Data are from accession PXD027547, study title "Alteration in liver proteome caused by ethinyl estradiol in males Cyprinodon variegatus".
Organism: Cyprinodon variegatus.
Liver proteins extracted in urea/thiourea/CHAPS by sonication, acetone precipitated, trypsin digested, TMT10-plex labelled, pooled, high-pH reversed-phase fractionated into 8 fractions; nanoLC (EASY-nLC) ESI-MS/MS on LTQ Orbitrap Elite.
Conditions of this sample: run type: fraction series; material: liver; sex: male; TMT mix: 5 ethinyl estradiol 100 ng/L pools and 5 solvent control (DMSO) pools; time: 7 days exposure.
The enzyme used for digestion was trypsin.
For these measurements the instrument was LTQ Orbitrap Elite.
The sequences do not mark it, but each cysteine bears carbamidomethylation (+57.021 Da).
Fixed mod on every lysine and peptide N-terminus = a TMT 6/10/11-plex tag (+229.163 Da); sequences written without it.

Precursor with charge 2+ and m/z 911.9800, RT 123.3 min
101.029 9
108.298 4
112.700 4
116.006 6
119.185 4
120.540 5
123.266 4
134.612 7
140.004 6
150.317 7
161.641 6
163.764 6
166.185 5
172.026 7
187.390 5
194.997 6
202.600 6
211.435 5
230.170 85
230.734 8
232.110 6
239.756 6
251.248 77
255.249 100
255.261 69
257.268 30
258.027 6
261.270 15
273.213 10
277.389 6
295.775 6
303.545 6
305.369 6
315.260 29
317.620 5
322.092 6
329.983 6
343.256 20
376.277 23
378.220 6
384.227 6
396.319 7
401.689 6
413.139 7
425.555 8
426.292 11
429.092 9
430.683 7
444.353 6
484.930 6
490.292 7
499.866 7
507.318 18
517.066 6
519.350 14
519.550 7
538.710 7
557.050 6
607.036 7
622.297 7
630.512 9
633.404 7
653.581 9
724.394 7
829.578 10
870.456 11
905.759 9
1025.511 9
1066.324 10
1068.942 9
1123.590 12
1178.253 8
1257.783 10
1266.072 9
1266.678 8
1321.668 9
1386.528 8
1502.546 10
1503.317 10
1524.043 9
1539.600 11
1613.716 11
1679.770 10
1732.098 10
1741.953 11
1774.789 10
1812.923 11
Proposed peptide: LM(+15.99)FSQTYAEMK
Estimated confidence: 90%
Modifications: oxidation on M2 | Calculated mass: 1821.9411 Da | Error: +2.4 ppm | Intensity explained: 20% | Protein match: Cytochrome c oxidase subunit 4 (A0A3Q2GGP2) | Protein positions: 94-104 | Observed mass: 1821.945 Da | Order not fixed by the main ion series: F3-S4, Q5-T6, Y7-E9
Peak labels:
ion	m/z
intact tag	230.170
a1	315.260
y1	376.277
b1	343.256
y2	507.318
y5	870.456
b2-CH4SO	426.292
b2	490.292
b4	724.394